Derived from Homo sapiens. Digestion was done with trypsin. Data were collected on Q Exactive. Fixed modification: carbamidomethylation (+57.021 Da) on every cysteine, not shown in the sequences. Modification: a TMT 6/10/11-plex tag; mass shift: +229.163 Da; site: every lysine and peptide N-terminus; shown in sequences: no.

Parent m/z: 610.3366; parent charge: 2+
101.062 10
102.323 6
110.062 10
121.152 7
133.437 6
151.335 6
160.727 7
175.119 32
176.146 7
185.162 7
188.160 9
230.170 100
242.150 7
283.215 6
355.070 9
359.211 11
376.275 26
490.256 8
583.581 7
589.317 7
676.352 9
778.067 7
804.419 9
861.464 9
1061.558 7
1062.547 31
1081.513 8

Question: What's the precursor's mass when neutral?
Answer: M = (m/z − 1.00728) × 2 = 1218.659 Da.

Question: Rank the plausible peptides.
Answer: EMVSQLQR (0.99)

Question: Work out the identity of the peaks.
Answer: y1 = 175.119, cleaved tag = 230.170, b1 = 359.211, b2 = 490.256, b3 = 589.317, b4 = 676.352, b5 = 804.419, y7 = 861.464

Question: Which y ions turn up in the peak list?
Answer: y1 and y7.

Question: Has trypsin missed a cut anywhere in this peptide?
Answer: No missed cleavages.